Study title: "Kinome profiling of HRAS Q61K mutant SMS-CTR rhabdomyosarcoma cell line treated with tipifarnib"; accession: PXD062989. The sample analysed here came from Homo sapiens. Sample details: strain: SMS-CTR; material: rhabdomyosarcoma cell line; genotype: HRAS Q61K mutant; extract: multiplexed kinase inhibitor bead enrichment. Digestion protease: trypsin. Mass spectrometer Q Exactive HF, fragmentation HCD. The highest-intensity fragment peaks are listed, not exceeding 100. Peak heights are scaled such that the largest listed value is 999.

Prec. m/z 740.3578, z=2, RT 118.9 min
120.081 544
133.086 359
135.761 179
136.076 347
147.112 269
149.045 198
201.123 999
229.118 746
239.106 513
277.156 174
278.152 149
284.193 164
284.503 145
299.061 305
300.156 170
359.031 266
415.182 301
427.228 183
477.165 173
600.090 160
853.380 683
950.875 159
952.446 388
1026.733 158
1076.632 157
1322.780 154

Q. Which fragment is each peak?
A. [(147.112, "y1+"), (201.123, "a2+"), (229.118, "b2+"), (278.152, "y2+"), (300.156, "b3+"), (415.182, "b4+"), (477.165, "SEME internal"), (853.380, "y7+"), (952.446, "y8+")]

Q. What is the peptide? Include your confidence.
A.
1. DLADLVSEMEVMK (almost certain)

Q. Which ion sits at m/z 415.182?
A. The ion b4+ accounts for m/z 415.182: the first 4 residues (DLAD), charge 1+.

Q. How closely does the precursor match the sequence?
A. Referenced to the computed m/z of 740.3571, the error is +0.9 ppm.

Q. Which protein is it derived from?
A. Fibroblast growth factor receptor 4 (FGFR4, P22455), residues 513 to 525.

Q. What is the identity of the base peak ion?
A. The peak at m/z 201.123 comes from a2+, that is, the first 2 residues (DL), charge 1+, minus CO.